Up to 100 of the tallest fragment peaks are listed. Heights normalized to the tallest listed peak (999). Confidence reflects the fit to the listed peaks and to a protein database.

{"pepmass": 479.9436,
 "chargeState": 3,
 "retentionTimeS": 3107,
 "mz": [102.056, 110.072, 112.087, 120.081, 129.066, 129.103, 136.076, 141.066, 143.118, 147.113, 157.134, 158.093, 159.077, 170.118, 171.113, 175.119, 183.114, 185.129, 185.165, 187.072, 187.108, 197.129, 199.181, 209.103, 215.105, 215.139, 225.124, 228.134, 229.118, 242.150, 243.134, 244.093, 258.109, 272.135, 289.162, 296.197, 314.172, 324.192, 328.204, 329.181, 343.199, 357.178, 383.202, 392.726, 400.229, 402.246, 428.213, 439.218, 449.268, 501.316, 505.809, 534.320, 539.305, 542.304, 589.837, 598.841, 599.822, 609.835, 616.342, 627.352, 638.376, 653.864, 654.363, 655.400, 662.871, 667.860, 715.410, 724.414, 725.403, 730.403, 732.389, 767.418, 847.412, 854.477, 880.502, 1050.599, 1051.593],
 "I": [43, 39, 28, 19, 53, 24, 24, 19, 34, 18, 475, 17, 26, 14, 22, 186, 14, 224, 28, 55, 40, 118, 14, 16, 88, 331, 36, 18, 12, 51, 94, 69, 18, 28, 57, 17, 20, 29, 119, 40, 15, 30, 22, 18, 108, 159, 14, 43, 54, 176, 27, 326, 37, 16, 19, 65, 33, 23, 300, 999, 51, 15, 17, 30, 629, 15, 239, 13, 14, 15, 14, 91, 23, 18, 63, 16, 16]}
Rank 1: LAGEGLLEVRPQR
Match probability: 99%
PTMs: none
Calculated monoisotopic mass: 1436.8100 Da
Precursor error: -0.7 ppm
Taxon: Paracoccus denitrificans
Neutral mass: 1436.809 Da
Assignments:
102.06,Imm-E
112.09,Imm-R-NH3
129.07,int(AG)
143.12,int(GL-CO)
157.13,a2
158.09,y1-NH3
159.08,int(GE-CO)
171.11,int(GL)
175.12,y1
185.13,b2
187.07,int(GE)
229.12,int(EV)
242.15,b3
244.09,int(GEG)
258.11,int(AGE)
328.20,y5++
357.18,int(GEGL)
383.20,y3-NH3
392.73,y6++
400.23,y3
428.21,b5
449.27,y7++
505.81,y8++
534.32,y9++
539.31,y4-NH3
589.84,y10-H2O++
598.84,y10++
627.35,y11++
638.38,y5-NH3
653.86,y12-H2O++
654.36,y12-NH3++
655.40,y5
662.87,y12++
767.42,y6-NH3
880.50,y7-NH3
1050.60,y9-NH3
1051.59,y9-NH3 M+1
Looks chimeric with: EIVDVLNR (2+), giving b2 243.13, y2 289.16, y3 402.25, y4 501.32, y5 616.34, y6 715.41

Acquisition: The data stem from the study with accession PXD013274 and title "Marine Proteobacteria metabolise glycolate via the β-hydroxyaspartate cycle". The sample was sourced from Paracoccus denitrificans PD1222. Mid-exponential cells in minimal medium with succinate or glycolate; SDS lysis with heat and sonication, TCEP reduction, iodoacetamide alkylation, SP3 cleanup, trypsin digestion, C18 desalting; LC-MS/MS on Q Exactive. The sample: strain: PD1222; material: cells; time: mid-exponential phase; extract: SDS lysate, tryptic peptides (SP3). Cleavage enzyme: trypsin. Instrument used: Q Exactive.